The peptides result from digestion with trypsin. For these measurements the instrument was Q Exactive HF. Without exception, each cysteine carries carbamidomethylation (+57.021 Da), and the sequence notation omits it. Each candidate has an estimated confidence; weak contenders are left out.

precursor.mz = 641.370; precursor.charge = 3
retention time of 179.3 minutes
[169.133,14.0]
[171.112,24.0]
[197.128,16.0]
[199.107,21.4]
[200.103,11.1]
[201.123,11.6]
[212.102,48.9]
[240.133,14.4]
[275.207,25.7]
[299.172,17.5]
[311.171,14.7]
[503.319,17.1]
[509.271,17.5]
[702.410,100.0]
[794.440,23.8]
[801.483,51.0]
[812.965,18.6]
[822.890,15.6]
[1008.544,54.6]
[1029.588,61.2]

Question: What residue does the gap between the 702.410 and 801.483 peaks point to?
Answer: The spacing of 99.073 matches valine (V), whose residue mass is 99.068.

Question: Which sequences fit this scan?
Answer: VPTPNVSVVDLVAQVEKK
Confidence in the match: 99%

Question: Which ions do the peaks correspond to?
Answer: a2 (169.133), internal-VA (171.112), b2 (197.128), internal-PT (199.107), internal-AQ (200.103), internal-PN (212.102), y2 (275.207), internal-VAQ (299.172), internal-PNV (311.171), y4 (503.319), b5 (509.271), y6 (702.410), b8 (794.440), y7 (801.483), y15 2+ (812.965), b10 (1008.544), y9 (1029.588)

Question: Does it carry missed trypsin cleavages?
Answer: 1 (after K17).

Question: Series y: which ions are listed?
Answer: y2, y4, y6, y7, y9 and y15.

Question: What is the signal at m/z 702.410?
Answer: The annotation at m/z 702.410 is y6, which stands for the last 6 residues (AQVEKK), charge 1+.

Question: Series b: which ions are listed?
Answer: b2, b5, b8 and b10.